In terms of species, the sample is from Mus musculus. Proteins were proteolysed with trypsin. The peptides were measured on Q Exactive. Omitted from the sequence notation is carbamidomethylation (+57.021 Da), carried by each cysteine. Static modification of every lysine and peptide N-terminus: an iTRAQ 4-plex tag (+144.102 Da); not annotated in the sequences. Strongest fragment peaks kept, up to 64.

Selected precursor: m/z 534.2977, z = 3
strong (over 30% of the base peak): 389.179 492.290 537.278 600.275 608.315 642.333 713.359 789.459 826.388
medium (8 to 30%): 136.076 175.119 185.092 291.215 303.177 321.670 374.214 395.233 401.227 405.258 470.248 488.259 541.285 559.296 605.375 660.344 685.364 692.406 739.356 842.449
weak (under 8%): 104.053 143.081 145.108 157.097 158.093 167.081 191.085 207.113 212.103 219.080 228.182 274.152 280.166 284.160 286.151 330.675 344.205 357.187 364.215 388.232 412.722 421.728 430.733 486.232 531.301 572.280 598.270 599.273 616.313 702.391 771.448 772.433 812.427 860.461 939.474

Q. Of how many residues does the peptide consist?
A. Number of residues: 12.

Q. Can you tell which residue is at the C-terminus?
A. Lysine (K).

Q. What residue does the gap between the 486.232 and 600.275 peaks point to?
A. A residue mass of 114.043, that of asparagine (N), matches the observed gap of 114.043.

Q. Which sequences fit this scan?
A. EDPNLVPSISNK, 99%

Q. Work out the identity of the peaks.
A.
600.275: b4
789.459: y6
713.359: b5
389.179: b2
492.290: y3
685.364: a5
692.406: y5
605.375: y4
291.215: y1
395.233: y6 2+
405.258: y2
185.092: int PS
812.427: b6
157.097: int PS-CO
772.433: y6-NH3
167.081: int PS-H2O
572.280: a4
486.232: b3
145.108: whole tag
771.448: y6-H2O
284.160: int VPS
212.103: int PN
274.152: b1
388.232: y2-NH3

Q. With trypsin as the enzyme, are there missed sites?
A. Count: 0.

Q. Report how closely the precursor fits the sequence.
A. The error is +0.1 ppm, given a calculated m/z of 534.2977.

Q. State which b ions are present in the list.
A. b1, b2, b3, b4, b5 and b6.

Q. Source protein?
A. Cytochrome c oxidase subunit 5B, mitochondrial (Cox5b, P19536), residues 74 to 85; the same sequence is also encoded elsewhere (other genes: 1).